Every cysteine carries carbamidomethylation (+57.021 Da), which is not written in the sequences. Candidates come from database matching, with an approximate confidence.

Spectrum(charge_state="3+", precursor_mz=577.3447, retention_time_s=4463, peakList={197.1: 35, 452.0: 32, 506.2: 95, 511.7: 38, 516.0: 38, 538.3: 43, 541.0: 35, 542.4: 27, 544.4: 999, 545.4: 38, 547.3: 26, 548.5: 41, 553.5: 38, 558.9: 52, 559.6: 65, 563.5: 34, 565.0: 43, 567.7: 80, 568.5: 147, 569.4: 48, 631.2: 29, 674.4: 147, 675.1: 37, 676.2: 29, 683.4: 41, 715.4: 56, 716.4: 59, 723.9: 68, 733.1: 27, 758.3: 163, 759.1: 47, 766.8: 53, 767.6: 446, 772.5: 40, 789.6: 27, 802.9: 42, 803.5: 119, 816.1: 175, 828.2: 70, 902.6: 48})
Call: VPSVSSSALVSSLHLLK(+6) (0.99)
Chemical formula: C71[13C]6H134N20O24 | Monoisotopic mass: 1729.0081 Da | Intensity explained: 35% | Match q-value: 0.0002 | Protein: Coatomer subunit gamma-1 (Copg1, Q9QZE5) | Protein positions: 152-168 | Organism: Mus musculus | Residues the ladder does not order: S3-V4, S5-L9, S12-L15
Fragment assignments: 716.4 y6, 803.5 y7 +S, 902.6 y8 +V, 452.0 y8 2+, 674.4 y13 2+, 767.6 y15 2+ +SV, 816.1 y16 2+ +P, 197.1 b2 +VP, 733.1 b15 2+, 789.6 b16 2+ +L, 758.3 y15-H2O 2+

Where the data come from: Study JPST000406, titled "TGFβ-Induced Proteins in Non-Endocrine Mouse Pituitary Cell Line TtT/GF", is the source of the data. The sample originates from Mus musculus. Sample details: strain: TtT/GF; material: cultured cells; silac mix: vehicle (light) and TGFβ (heavy); fraction: fraction 24. Cleavage enzyme: trypsin. Mass spectrometer used: LTQ Orbitrap. Fragment m/z values are accurate only to about 0.5.